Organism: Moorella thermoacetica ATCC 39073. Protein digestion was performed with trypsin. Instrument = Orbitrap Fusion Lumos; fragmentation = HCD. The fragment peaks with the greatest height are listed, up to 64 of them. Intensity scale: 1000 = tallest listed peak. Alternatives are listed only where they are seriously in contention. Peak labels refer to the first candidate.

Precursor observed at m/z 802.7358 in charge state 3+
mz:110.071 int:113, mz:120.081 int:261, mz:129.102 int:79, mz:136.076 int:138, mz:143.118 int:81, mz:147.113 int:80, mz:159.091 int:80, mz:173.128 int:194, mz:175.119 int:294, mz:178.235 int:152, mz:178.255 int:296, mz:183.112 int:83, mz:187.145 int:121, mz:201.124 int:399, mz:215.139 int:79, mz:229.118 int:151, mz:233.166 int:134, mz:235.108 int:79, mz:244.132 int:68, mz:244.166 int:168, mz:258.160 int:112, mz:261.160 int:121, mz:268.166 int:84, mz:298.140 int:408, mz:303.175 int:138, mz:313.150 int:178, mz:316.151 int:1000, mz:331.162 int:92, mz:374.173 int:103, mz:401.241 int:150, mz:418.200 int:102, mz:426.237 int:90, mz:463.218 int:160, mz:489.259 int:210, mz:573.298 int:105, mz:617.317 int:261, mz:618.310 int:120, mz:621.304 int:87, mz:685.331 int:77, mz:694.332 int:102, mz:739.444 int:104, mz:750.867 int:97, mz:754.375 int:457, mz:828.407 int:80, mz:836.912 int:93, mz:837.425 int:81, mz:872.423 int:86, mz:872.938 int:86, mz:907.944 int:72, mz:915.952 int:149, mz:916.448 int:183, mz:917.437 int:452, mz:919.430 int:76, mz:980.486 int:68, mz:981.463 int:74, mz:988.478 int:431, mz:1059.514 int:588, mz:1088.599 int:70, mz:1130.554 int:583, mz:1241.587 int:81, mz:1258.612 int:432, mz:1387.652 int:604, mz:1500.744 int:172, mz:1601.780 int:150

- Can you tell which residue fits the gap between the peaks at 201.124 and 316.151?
  The observed gap, 115.027, agrees with the residue mass of aspartate (D), 115.027.

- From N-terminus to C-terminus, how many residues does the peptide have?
  21 residues long.

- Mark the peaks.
  y1 +R (175.119), y2 +Q (303.175), y3 +W (489.259), y4 +Q (617.317), y5 +H (754.375), y6 +Y (917.437), y7 +A (988.478), y8 +A (1059.514), y9 +A (1130.554), y10 +Q (1258.612), y11 +E (1387.652), y11++ (694.332), y12 +I (1500.744), y12++ (750.867), y13 +T (1601.780), y14++ +A (836.912), y15++ +A (872.423), y16++ +S (915.952), b2 +IS (201.124), b3 +D (316.151), y10-NH3 (1241.587), y10-NH3++ (621.304), y11-H2O++ (685.331), y14-NH3++ (828.407), y17-H2O++ (980.486), b2-H2O (183.112), b3-H2O (298.140), a2 (173.128), internal TI-CO (187.145), internal TI (215.139), internal DL (229.118), internal LF-CO (233.166), internal FS (235.108), internal LF (261.160), internal SAAT (331.162), internal SDLF (463.218), imm. H (110.071), imm. F (120.081), imm. Y (136.076), imm. W (159.091), y16++ isotope (916.448)

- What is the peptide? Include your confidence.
  ISDLFSAATIEQAAAYHQWQR
Est. probability: 0.99

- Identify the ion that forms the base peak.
  The ion b3 gives the peak at m/z 316.151; it corresponds to the first 3 residues (ISD), charge 1+.

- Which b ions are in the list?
  b2 and b3.

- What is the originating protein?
  Amylo-alpha-1,6-glucosidase (Moth_1366, Q2RIR0), residues 232 to 252 (other genes whose proteins hold it: 2).